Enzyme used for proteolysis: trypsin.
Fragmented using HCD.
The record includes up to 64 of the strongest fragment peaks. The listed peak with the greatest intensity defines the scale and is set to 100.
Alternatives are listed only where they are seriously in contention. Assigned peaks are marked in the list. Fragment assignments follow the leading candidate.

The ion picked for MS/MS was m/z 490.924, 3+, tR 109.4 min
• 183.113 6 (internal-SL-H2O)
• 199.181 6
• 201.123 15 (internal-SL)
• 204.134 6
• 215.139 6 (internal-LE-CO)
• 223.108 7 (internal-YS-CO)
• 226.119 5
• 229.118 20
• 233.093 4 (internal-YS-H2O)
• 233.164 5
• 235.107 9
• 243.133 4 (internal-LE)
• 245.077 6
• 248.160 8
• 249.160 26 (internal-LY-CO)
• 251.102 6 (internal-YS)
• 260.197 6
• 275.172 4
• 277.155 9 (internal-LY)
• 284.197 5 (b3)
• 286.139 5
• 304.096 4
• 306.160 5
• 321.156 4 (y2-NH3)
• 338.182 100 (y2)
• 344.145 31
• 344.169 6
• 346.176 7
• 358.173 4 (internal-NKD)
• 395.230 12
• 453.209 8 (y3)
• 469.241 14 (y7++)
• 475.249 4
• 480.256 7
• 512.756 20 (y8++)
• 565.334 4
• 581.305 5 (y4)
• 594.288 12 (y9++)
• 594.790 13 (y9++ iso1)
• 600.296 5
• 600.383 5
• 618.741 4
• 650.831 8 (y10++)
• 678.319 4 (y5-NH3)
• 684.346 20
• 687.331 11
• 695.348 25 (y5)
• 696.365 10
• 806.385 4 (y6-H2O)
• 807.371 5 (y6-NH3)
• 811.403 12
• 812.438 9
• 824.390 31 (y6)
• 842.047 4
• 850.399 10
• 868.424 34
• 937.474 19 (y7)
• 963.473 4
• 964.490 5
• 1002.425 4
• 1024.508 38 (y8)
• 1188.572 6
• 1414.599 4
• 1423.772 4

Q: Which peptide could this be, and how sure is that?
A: GLLYSLENKDYR, 99%
Likely co-fragmented peptide: IGDMGLFTK/2 at m/z 491.26, with 248.160 [y2], 286.139 [b3], 395.230 [y3], 565.334 [y5], 811.403 [y7], 868.424 [y8]